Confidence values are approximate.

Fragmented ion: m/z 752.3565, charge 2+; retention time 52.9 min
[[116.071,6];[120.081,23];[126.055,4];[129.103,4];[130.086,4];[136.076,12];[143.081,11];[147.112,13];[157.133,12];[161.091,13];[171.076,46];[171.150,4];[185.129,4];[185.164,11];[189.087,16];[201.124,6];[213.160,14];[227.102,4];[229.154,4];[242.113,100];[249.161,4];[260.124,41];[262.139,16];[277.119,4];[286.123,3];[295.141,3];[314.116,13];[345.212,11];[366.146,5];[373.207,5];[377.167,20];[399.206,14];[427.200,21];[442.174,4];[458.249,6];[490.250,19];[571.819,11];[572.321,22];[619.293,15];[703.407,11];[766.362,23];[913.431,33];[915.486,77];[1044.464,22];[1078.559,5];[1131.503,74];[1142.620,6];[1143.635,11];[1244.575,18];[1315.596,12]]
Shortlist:
1. STAISMFFELDDK, probability 99%
PTMs: none
Elemental formula: C67H102N14O23S
Precursor error: +1.4 ppm
Share of listed intensity explained: 65%
Measured neutral mass: 1502.698 Da
Residues whose order the peaks leave open: S1-T2
Ion assignments:
[[116.071,6] "none";[120.081,23] "immonium F";[126.055,4] "none";[129.103,4] "y1-H2O";[130.086,4] "y1-NH3";[136.076,12] "none";[143.081,11] "none";[147.112,13] "y1";[157.133,12] "internal AI-CO";[161.091,13] "a2";[171.076,46] "b2-H2O";[171.150,4] "none";[185.129,4] "internal AI";[185.164,11] "none";[189.087,16] "b2";[201.124,6] "internal IS";[213.160,14] "none";[227.102,4] "none";[229.154,4] "none";[242.113,100] "b3-H2O";[249.161,4] "none";[260.124,41] "b3";[262.139,16] "y2";[277.119,4] "internal FE";[286.123,3] "none";[295.141,3] "none";[314.116,13] "none";[345.212,11] "a4";[366.146,5] "internal SMF";[373.207,5] "b4";[377.167,20] "y3";[399.206,14] "none";[427.200,21] "none";[442.174,4] "none";[458.249,6] "none";[490.250,19] "y4";[571.819,11] "none";[572.321,22] "none";[619.293,15] "y5";[703.407,11] "none";[766.362,23] "y6";[913.431,33] "y7";[915.486,77] "none";[1044.464,22] "y8";[1078.559,5] "none";[1131.503,74] "y9";[1142.620,6] "none";[1143.635,11] "none";[1244.575,18] "y10";[1315.596,12] "none"]

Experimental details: Proteolysis: trypsin. Mass spectrometer: Q Exactive Plus.